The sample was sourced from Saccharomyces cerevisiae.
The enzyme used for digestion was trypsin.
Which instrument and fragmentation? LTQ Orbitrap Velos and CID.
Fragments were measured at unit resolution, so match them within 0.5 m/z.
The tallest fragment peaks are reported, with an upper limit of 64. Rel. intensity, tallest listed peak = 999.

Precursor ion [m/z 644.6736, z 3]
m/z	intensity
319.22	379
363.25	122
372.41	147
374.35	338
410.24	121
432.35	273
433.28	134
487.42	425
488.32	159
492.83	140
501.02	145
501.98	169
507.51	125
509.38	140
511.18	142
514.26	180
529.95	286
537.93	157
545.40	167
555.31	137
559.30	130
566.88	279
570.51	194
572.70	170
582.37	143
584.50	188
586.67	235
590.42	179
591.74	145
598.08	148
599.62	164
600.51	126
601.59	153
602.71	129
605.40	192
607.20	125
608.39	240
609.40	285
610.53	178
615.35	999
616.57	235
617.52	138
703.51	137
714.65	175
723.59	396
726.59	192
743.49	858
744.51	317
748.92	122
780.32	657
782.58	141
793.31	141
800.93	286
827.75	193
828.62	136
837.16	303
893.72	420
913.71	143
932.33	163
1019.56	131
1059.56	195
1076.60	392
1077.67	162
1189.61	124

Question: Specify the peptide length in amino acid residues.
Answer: It contains 17 residues.

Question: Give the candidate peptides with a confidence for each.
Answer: LFAEELNDSGLQQINLK
Confidence: confident, 99%

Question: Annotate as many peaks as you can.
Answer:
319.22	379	none
363.25	122	none
372.41	147	y(6)(2+)
374.35	338	y(3)
410.24	121	none
432.35	273	none
433.28	134	none
487.42	425	y(4)
488.32	159	y(4)+i
492.83	140	none
501.02	145	y(9)(2+)
501.98	169	none
507.51	125	none
509.38	140	none
511.18	142	none
514.26	180	none
529.95	286	b(10)-H2O(2+)
537.93	157	none
545.40	167	none
555.31	137	none
559.30	130	none
566.88	279	none
570.51	194	none
572.70	170	none
582.37	143	none
584.50	188	none
586.67	235	none
590.42	179	b(5)
591.74	145	none
598.08	148	none
599.62	164	none
600.51	126	none
601.59	153	none
602.71	129	none
605.40	192	none
607.20	125	none
608.39	240	none
609.40	285	none
610.53	178	none
615.35	999	y(11)(2+) or y(5)
616.57	235	none
617.52	138	none
703.51	137	b(6)
714.65	175	none
723.59	396	b(13)(2+)
726.59	192	none
743.49	858	y(6)
744.51	317	y(6)+i
748.92	122	none
780.32	657	b(14)(2+)
782.58	141	none
793.31	141	none
800.93	286	y(14)(2+)
827.75	193	none
828.62	136	none
837.16	303	b(15)(2+)
893.72	420	b(16)(2+)
913.71	143	y(8)
932.33	163	none
1019.56	131	b(9)
1059.56	195	none
1076.60	392	b(10)
1077.67	162	b(10)+i
1189.61	124	b(11)

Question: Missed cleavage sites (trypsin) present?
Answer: None present.

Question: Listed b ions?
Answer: b5, b6, b9, b10, b11, b13, b14, b15 and b16.

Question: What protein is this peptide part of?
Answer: Ubiquitin carboxyl-terminal hydrolase 15 (UBP15, P50101), residues 606 to 622.

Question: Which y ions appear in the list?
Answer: y3, y4, y6, y8, y9 and y14.